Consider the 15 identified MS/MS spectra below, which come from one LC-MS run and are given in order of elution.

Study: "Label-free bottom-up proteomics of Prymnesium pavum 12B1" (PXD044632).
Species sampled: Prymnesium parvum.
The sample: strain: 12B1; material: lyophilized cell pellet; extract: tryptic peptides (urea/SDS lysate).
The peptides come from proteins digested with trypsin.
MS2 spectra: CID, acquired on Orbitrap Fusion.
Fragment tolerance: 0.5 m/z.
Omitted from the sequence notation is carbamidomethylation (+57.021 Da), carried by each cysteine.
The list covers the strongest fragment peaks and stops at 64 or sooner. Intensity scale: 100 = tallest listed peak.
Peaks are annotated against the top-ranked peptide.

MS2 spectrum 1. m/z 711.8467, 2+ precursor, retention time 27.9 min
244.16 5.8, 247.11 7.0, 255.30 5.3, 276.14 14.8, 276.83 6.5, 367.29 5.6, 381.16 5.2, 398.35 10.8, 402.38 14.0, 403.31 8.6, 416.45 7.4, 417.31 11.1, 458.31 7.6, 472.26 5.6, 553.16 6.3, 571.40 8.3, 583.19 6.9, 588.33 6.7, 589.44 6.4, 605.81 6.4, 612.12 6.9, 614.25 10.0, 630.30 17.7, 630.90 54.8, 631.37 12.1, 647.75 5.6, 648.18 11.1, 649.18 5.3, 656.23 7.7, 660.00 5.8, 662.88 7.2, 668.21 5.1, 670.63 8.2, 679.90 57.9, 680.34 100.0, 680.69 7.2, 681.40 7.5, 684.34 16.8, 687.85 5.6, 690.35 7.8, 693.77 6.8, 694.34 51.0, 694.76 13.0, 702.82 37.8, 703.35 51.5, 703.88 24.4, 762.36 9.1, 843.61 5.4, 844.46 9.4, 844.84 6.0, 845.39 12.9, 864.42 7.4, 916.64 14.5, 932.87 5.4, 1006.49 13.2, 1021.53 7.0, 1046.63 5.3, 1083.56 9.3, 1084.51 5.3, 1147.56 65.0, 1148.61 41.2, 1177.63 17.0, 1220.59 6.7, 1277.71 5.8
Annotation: y4 402.38, y6 +AD 588.33, y8 +M[+15.9949]E 864.42, y11 +PVS 1147.56, b2 +M[+15.9949]K 276.14, b4 +PV 472.26, b9 1021.53, y6-NH3 571.40, a11 1177.63, precursor-H2O^2 702.82, y11 iso1 1148.61
Match: M[+15.9949]KPVSM[+15.9949]EADALAK (90%)
Protein: ABC transporter domain-containing protein (AB1Y20_005877, A0AB34J0P1) | Observed mass: 1421.679 Da | Order not shown by the fragments: M1-K2, P3-V4, M6-E7, A8-D9, A10-K13

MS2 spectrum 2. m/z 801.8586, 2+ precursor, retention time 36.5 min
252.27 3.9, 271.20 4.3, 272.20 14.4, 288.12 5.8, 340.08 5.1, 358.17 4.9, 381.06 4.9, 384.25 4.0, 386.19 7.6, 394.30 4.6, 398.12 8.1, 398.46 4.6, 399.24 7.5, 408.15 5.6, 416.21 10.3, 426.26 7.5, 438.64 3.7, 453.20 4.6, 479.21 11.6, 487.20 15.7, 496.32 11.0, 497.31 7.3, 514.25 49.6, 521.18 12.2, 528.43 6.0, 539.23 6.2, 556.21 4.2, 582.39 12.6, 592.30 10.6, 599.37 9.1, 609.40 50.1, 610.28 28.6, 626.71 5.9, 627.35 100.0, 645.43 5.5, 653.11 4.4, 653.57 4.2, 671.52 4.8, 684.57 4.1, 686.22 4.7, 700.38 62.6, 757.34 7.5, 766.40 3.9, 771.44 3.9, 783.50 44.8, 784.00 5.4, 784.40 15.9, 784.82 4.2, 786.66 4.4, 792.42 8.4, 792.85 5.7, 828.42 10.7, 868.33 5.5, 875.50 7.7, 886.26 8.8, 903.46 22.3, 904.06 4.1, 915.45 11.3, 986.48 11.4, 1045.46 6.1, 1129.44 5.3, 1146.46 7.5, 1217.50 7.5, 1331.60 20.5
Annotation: y6 700.38, y7 +Q 828.42, y8 +S 915.45, y9 +A 986.48, y10 +C 1146.46, y11 +A 1217.50, y11^2 609.40, b4 386.19, b9 903.46, b6-H2O 599.37, b8-H2O 757.34, a4 358.17, a9 875.50, b3 or y2 272.20, y12 or b13 1331.60, precursor-H2O^2 792.85
Match: SALNACASQPESDPR (99%)
Protein: Uncharacterized protein (AB1Y20_001653, A0AB34KDX5) | Observed mass: 1601.703 Da | Order not shown by the fragments: S1-N4, P10-R15

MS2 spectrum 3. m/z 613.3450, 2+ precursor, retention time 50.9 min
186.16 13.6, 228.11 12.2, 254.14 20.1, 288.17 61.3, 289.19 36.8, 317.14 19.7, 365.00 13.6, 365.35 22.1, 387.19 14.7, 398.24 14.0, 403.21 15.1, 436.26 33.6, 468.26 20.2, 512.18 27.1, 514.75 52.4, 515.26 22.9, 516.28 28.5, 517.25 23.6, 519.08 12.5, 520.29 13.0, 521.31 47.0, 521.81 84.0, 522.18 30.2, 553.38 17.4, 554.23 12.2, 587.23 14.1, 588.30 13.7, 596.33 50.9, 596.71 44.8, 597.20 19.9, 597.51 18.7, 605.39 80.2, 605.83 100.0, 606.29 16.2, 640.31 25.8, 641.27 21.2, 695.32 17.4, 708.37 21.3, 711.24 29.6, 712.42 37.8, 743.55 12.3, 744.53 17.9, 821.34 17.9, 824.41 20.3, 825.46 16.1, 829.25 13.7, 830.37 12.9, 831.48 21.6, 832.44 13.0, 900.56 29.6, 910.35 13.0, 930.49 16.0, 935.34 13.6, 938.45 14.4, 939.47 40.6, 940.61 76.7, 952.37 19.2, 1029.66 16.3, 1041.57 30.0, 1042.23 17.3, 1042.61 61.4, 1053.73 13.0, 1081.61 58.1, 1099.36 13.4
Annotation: y2 +LR 288.17, y3 +D 403.21, y4 +L 516.28, b2 +GK 186.16, b6 596.33, b9 +NLD 938.45
Match: GKPLAENLDLR (90%)
Protein: AAA+ ATPase domain-containing protein (AB1Y20_006266, A0AB34J1D8) | Observed mass: 1224.675 Da | Order not shown by the fragments: G1-K2, P3-E6, L10-R11

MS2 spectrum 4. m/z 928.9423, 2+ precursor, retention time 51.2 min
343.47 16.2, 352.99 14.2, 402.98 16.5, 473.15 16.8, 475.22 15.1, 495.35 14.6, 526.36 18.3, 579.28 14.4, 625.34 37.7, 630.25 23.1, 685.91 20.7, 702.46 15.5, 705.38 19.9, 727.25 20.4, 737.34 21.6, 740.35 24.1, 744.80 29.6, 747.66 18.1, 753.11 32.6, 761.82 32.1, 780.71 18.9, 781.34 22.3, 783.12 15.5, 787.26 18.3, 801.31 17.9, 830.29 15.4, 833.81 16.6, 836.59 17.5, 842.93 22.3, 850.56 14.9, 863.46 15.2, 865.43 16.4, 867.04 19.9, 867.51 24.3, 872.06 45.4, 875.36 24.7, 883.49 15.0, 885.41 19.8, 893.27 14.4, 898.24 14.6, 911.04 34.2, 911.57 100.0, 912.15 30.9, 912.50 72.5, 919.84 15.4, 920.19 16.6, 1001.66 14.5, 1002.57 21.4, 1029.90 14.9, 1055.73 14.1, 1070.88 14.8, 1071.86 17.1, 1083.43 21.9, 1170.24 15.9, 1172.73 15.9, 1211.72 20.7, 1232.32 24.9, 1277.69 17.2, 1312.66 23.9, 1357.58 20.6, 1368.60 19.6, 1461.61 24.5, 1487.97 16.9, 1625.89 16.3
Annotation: y5 625.34, y6 +D 740.35, y9 +TEI 1083.43, y10 +Q 1211.72, y11 +T 1312.66, b8 875.36, b14 1625.89, precursor-H2O^2 920.19
Match: KLESSTQTEIDTYEGR (90%)
Observed mass: 1855.870 Da | Order not shown by the fragments: K1-S5, E9-I10, T12-E14, G15-R16

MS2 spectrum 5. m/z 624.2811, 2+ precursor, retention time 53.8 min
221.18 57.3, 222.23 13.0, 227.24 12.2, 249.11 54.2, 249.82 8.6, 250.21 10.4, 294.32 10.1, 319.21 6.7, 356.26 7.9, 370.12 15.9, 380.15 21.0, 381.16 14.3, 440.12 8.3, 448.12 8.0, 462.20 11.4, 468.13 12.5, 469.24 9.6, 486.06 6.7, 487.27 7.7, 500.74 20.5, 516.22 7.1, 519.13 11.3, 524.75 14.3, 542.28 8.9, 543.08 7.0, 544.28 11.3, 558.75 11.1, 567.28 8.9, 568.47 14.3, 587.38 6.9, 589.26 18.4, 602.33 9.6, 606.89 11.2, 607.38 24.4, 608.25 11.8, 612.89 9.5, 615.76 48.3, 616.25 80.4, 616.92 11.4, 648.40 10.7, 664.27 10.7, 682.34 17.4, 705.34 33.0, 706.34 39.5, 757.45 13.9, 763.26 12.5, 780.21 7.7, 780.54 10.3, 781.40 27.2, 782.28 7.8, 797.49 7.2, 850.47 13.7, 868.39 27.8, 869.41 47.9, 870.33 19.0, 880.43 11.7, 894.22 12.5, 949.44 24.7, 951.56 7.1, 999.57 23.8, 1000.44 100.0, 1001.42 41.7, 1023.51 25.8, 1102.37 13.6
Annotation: y3 +ATK 319.21, y4 +E 448.12, y5 +A 519.13, y6 +E 648.40, y7 +G 705.34, y8 +Y 868.39, y9 +M 999.57, b2 +TF 249.11, b3 +M 380.15, b9 1000.44, a2 221.18, precursor-H2O^2 615.76, precursor-NH3^2 616.25, b9 iso1 1001.42
Match: TFMYGEAEATK (99%)
Protein: NAD(P)-binding domain-containing protein (AB1Y20_016548, A0AB34IA52) | Observed mass: 1246.548 Da | Order not shown by the fragments: T1-F2, T10-K11

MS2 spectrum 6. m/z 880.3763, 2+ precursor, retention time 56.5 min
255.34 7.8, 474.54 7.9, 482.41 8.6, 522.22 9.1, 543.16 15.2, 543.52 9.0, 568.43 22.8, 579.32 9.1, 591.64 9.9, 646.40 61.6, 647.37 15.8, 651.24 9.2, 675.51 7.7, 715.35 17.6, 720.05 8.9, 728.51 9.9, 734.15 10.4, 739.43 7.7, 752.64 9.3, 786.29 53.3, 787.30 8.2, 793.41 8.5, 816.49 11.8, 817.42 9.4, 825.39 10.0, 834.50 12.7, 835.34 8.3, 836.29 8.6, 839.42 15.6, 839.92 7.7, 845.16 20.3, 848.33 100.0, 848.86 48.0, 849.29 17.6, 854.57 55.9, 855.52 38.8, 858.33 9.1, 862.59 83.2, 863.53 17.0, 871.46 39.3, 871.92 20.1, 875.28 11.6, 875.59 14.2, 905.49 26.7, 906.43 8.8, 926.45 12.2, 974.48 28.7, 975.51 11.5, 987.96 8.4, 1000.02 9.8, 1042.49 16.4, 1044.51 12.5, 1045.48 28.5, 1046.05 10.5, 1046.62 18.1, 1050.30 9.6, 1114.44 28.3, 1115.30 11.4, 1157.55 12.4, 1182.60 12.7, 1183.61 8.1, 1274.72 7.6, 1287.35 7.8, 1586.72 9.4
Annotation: y6 646.40, y8 +ND 875.59, y9 +V 974.48, y10 +A 1045.48, y11 +H 1182.60, y14^2 +SGE 728.51, b6 715.35, b7 +A 786.29, b10 +VND 1114.44, b15^2 793.41, precursor-H2O^2 871.46, y6 iso1 647.37, b7 iso1 787.30, y9 iso1 975.51, b10 iso1 1115.30, y11 iso1 1183.61
Match: [+42.0106]-M[+15.9949]DSGEHAVNDATGLER (99%)
Observed mass: 1758.738 Da | Order not shown by the fragments: M1-D2, S3-E5, N9-D10, A11-E15

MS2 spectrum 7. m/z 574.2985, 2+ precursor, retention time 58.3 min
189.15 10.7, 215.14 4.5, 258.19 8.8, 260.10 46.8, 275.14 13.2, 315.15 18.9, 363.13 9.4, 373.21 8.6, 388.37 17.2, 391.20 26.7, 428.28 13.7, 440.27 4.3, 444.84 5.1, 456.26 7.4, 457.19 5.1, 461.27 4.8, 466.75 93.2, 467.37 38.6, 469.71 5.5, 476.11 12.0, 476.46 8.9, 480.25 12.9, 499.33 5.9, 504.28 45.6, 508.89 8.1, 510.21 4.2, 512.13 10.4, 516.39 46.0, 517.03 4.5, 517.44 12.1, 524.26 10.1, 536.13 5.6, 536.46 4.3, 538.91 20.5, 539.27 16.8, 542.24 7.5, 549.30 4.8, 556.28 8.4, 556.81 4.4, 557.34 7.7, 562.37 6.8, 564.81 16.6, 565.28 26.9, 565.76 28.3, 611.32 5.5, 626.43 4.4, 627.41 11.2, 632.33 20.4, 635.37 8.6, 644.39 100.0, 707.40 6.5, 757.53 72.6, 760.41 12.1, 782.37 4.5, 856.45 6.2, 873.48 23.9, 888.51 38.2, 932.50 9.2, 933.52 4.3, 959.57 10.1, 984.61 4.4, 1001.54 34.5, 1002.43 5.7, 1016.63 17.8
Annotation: y2 +QK 275.14, y3 +L 388.37, y4 +Q 516.39, y5 +Q 644.39, y6 +I 757.53, y7 +M 888.51, y7^2 444.84, y8 +A 959.57, y8^2 480.25, y9 +G 1016.63, y9^2 508.89, b2 +MG 189.15, b3 +A 260.10, b4 +M 391.20, b5 +I 504.28, b6 +Q 632.33, b7 +Q 760.41, b8 +L 873.48, b9 +Q 1001.54, y2-NH3 258.19, y4-NH3 499.33, y5-H2O 626.43, y5-NH3 627.41, b4-H2O 373.21, b8-NH3 856.45, b9-NH3 984.61, a4 363.13, precursor-H2O^2 565.28, b9 iso1 1002.43
Match: MGAMIQQLQK (99%)
Protein: J domain-containing protein (AB1Y20_005805, A0AB34J317) | Observed mass: 1146.582 Da | Order not shown by the fragments: none

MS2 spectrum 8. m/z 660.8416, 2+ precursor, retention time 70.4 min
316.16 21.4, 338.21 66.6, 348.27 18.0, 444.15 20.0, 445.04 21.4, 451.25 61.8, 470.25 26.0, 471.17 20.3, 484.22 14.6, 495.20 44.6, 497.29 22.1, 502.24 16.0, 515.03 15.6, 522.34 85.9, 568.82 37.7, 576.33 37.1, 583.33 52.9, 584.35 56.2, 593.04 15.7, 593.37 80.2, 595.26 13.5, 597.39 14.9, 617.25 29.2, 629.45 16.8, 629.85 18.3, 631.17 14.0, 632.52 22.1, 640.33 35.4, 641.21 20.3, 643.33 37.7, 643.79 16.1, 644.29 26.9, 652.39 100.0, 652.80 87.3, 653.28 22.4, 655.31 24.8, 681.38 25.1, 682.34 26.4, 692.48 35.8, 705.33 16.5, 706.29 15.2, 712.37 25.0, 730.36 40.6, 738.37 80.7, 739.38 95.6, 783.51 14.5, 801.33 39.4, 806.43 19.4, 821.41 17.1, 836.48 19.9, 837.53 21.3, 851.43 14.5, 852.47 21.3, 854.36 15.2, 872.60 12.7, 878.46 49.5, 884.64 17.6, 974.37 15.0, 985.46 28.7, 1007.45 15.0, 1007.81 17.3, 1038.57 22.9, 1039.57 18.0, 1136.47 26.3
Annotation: y3 +SNK 348.27, y4 +M[+15.9949] 495.20, y6 +SV 681.38, y7 +G 738.37, y8 +L 851.43, b5 470.25, b6 +L 583.33, b7 +G 640.33, precursor-NH3^2 652.80
Match: AVLDALGSVM[+15.9949]SNK (90%)
Protein: Serine hydroxymethyltransferase (AB1Y20_017475, A0AB34JP43) | Observed mass: 1319.669 Da | Order not shown by the fragments: A1-A5, S8-V9, S11-K13

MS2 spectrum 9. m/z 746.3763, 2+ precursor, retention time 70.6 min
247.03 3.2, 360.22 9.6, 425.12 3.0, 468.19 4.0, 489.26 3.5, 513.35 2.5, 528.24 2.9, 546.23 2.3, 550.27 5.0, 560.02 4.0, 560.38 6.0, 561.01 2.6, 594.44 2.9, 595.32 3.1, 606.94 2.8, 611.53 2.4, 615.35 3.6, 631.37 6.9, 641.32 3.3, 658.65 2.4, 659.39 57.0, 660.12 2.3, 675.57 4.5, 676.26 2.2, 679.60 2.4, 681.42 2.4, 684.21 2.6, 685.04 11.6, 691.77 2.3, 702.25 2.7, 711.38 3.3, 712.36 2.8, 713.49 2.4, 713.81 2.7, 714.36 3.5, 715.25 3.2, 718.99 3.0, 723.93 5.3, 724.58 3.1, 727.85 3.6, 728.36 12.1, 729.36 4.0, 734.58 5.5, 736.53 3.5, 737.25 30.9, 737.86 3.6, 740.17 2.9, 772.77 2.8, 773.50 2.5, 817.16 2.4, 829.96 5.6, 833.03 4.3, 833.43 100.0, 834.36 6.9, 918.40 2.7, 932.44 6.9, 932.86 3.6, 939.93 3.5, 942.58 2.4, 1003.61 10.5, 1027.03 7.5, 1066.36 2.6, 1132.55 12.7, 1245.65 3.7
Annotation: y4 550.27, y7 +PSV 833.43, y8 +V 932.44, y9 +A 1003.61, y10 +E 1132.55, y11 +I 1245.65, b2 +M[+15.9949]V 247.03, b3 +I 360.22, b4 +E 489.26, b5 +A 560.38, b6 +V 659.39, b9 +PSV 942.58, b6-H2O 641.32, a7 728.36, precursor-H2O^2 737.25, y7 iso1 834.36
Match: M[+15.9949]VIEAVPSVEM[+15.9949]VR (99%)
Protein: glutamate-1-semialdehyde 2,1-aminomutase (AB1Y20_012004, A0AB34IPD1) | Observed mass: 1490.738 Da | Order not shown by the fragments: M1-V2, P7-V9, E10-R13

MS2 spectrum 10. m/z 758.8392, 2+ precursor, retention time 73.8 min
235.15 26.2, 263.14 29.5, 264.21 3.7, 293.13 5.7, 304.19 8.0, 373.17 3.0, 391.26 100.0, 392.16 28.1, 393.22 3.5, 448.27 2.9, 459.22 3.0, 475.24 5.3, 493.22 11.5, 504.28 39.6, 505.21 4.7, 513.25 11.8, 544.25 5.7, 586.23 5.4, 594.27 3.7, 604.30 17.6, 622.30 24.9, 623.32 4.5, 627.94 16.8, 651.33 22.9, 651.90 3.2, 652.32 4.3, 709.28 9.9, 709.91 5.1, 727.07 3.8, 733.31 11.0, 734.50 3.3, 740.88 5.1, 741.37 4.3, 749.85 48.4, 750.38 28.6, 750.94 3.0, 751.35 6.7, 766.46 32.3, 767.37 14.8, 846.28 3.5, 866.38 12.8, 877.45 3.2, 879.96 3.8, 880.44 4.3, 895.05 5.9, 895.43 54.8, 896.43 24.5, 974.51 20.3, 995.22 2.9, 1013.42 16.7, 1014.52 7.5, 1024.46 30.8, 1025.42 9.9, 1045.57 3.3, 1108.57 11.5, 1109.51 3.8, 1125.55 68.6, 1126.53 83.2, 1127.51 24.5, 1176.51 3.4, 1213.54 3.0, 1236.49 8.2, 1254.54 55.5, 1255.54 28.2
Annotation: y2 +ER 304.19, y3 +S 391.26, y4 +I 504.28, y5 +F 651.33, y6 +D 766.46, y7 +E 895.43, y7^2 448.27, y8 +E 1024.46, y9 +T 1125.55, y10 +E 1254.54, y10^2 627.94, y11^2 +Y 709.28, b2 +VY 263.14, b3 +E 392.16, b4 +T 493.22, b5 +E 622.30, b6 +E 751.35, b7 +D 866.38, b8 +F 1013.42, b9 +I 1126.53, b10 +S 1213.54, y3-H2O 373.17, y7-H2O 877.45, y10-H2O 1236.49, b4-H2O 475.24, b5-H2O 604.30, b6-H2O 733.31, a2 235.15, a5 594.27, b9-H2O or y9-NH3 1108.57, precursor-H2O^2 749.85, b3 iso1 393.22, y4 iso1 505.21, b5 iso1 623.32, b6-H2O iso1 734.50, y6 iso1 767.37, y7 iso1 896.43, b8 iso1 1014.52, y8 iso1 1025.42, b9 iso1 1127.51, y10 iso1 1255.54
Match: VYETEEDFISER (99%)
Protein: 4-hydroxy-3-methylbut-2-en-1-yl diphosphate synthase (ferredoxin), chloroplastic (AB1Y20_000361, A0AB34K8B9) | Observed mass: 1515.664 Da | Order not shown by the fragments: E11-R12

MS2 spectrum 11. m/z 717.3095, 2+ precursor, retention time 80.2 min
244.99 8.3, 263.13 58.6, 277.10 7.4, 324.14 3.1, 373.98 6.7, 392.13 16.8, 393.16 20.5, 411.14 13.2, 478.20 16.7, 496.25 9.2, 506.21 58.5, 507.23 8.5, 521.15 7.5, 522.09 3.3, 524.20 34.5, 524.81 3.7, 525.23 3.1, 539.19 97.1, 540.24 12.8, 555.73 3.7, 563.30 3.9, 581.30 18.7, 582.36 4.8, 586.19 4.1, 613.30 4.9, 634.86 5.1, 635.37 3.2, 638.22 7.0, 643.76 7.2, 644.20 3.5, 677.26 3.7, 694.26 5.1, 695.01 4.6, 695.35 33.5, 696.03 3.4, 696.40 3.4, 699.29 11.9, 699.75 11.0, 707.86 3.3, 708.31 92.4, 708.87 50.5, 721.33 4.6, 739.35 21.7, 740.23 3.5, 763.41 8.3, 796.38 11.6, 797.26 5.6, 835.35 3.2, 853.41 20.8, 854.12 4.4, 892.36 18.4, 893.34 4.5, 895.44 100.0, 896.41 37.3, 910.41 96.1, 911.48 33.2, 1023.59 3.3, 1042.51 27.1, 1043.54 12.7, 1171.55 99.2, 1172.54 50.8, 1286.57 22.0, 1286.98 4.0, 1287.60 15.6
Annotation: y2 +DE 263.13, y3 +E 392.13, y4 +F 539.19, y5 +R 695.35, y6 +T 796.38, y7 +G 853.41, y8 +G 910.41, y9 +L 1023.59, y10^2 +S 555.73, y11^2 +D 613.30, b3 +[-17.0265]-QPD 324.14, b4 +S 411.14, b5 +L 524.20, b6 +G 581.30, b7 +G 638.22, b8 +T 739.35, b9 +R 895.44, b10 +F 1042.51, b11 +E 1171.55, b12 +D 1286.57, b12^2 643.76, y4-H2O 521.15, y5-H2O 677.26, y7-H2O 835.35, y8-H2O 892.36, b4-H2O 393.16, b5-H2O 506.21, b6-H2O 563.30, b8-H2O 721.33, a5 496.25, precursor-H2O^2 708.31, y4-H2O iso1 522.09, y4 iso1 540.24, b6 iso1 582.36, b8 iso1 740.23, y6 iso1 797.26, b9 iso1 896.41, y8 iso1 911.48, b10 iso1 1043.54, b11 iso1 1172.54
Match: [-17.0265]-QPDSLGGTRFEDE (99%)
Protein: Uncharacterized protein (AB1Y20_018466, A0AB34JNF3) | Observed mass: 1432.604 Da | Order not shown by the fragments: Q1-P2

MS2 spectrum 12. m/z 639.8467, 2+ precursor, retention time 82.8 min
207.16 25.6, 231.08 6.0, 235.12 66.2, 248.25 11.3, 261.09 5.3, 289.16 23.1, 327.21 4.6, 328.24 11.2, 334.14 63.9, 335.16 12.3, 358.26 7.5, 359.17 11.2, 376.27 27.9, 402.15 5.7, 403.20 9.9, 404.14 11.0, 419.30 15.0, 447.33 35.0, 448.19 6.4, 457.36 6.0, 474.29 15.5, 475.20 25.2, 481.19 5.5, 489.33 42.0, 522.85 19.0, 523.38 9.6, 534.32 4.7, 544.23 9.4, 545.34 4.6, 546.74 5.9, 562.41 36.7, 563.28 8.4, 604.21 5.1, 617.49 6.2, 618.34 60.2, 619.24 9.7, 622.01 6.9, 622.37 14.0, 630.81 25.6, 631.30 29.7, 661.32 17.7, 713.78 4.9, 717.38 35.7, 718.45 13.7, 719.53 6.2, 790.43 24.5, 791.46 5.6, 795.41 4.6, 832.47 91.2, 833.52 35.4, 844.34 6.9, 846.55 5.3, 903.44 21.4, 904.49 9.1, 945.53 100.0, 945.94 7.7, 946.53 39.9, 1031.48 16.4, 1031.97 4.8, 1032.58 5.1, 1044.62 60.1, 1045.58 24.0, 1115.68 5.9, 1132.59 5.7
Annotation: y2 +TK 248.25, y3 +Q 376.27, y4 +I 489.33, y5 +E 618.34, y6 +V 717.38, y7 +D 832.47, y8 +L 945.53, y9 +V 1044.62, y9^2 522.85, y10 +A 1115.68, b2 +YA 235.12, b3 +V 334.14, b4 +L 447.33, b5 +D 562.41, b6 +V 661.32, b7 +E 790.43, b8 +I 903.44, b9 +Q 1031.48, b10 +T 1132.59, y2-NH3 231.08, y3-H2O 358.26, b5-H2O 544.23, a2 207.16, a4 419.30, a5 534.32, y3-NH3 or y6^2 359.17, precursor-H2O^2 630.81, b4 iso1 448.19, b5 iso1 563.28, y5 iso1 619.24, y6 iso1 718.45, b7 iso1 791.46, y7 iso1 833.52, b8 iso1 904.49, y9 iso1 1045.58
Match: YAVLDVEIQTK (99%)
Protein: ADF-H domain-containing protein (AB1Y20_012498, A0AB34ILJ6) | Observed mass: 1277.679 Da | Order not shown by the fragments: none

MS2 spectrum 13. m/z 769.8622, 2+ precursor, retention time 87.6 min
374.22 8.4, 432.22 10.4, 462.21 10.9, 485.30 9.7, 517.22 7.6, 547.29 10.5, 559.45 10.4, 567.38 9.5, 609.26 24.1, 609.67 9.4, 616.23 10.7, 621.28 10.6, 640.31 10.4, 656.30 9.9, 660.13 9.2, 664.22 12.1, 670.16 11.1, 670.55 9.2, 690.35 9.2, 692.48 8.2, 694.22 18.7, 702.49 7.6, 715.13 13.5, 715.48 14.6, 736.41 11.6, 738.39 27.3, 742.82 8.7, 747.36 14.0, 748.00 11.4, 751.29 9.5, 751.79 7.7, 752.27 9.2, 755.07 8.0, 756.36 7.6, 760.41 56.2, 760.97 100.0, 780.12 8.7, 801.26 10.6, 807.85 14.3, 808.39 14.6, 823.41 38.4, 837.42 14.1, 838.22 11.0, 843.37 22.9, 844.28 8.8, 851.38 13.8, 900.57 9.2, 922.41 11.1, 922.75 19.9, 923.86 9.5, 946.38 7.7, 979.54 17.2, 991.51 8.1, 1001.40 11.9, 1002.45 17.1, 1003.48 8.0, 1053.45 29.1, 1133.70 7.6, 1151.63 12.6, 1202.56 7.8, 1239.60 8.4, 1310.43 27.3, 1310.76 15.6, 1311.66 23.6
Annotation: y3 +TWR 462.21, y4 +F 609.26, y5 +E 738.39, y6 +L 851.38, y7 +Q 979.54, y9 +TA 1151.63, y10^2 +Q 640.31, b8 801.26, y9-H2O 1133.70, precursor-H2O^2 760.97
Match: SDGQTAQLEFTWR (95%)
Protein: glucan endo-1,3-beta-D-glucosidase (AB1Y20_000769, A0AB34K8Y8) | Observed mass: 1537.710 Da | Order not shown by the fragments: S1-G3, T5-A6, T11-R13

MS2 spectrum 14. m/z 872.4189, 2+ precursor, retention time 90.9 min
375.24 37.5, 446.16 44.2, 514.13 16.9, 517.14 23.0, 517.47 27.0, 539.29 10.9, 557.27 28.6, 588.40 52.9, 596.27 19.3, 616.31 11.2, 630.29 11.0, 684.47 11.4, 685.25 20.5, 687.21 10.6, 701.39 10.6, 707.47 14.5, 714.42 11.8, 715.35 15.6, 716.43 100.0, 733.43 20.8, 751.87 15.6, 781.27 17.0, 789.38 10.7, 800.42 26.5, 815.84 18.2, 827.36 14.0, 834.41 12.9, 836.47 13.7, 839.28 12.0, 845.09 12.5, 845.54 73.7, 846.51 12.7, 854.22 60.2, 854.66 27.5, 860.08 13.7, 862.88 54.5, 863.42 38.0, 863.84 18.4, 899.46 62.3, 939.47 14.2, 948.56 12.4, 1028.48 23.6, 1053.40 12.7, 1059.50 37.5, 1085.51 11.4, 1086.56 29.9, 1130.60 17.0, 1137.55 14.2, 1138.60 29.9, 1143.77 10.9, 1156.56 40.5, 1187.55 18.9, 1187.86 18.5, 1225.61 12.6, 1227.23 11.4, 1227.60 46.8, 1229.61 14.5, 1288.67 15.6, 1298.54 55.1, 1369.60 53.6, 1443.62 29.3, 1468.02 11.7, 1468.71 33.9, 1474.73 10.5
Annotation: y3 +VEK 375.24, y4 +A 446.16, y5 +A 517.47, y6 +A 588.40, y8 +GA 716.43, y9 +E 845.54, y11 +DV 1059.50, y12 +A 1130.60, y13 +G 1187.55, y14 +T 1288.67, y16 +AD 1474.73, y18^2 +GV 815.84, b6 557.27, b8 +GA 685.25, b9 +D 800.42, b10 +V 899.46, b11 +E 1028.48, b12 +G 1085.51, b13 +A 1156.56, b14 +A 1227.60, b15 +A 1298.54, b16 +A 1369.60, b17 +V 1468.71, b6-H2O 539.29, b7-H2O 596.27, b13-H2O 1138.60, precursor-H2O^2 863.42, y9 iso1 846.51
Match: [+42.0106]-AGVADTGADVEGAAAAVEK (99%)
Protein: H(+)-exporting diphosphatase (AB1Y20_017437, A0AB34JKI8) | Observed mass: 1742.823 Da | Order not shown by the fragments: G2-V3, A4-D5, E18-K19

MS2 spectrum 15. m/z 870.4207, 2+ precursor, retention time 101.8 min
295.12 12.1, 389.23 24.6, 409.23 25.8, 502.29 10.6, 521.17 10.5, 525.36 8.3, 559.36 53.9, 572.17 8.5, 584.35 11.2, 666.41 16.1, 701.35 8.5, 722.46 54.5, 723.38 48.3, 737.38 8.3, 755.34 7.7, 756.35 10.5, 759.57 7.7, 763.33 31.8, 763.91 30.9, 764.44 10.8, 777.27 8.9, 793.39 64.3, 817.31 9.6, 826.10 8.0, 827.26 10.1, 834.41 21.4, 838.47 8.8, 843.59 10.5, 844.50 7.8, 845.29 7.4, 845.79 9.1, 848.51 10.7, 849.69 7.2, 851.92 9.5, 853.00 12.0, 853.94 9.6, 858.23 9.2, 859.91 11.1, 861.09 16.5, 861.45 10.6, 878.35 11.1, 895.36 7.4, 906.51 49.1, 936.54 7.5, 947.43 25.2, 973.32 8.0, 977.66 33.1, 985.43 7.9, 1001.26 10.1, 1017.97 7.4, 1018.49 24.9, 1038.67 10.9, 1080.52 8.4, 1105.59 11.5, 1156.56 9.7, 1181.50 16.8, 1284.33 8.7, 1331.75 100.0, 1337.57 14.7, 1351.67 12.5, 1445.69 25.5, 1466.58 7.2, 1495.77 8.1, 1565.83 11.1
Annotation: y3 +VDR 389.23, y4 +I 502.29, y5 +G 559.36, y6 +Y 722.46, y7 +A 793.39, y8 +L 906.51, y9 +A 977.66, y10 +Q 1105.59, y12 +PE 1331.75, y12^2 666.41, y13 +N 1445.69, b2 +YM 295.12, b3 +N 409.23, b6 +PEQ 763.33, b7 +A 834.41, b8 +L 947.43, b9 +A 1018.49, b10 +Y 1181.50, b12 +GI 1351.67, b14 +VD 1565.83, b7-NH3 817.31, precursor-H2O^2 861.45
Match: YMNPEQALAYGIVDR (99%)
Protein: ATP-dependent Clp protease proteolytic subunit (AB1Y20_019818, A0AB34JVQ2) | Observed mass: 1738.827 Da | Order not shown by the fragments: Y1-M2, P4-E5, V13-D14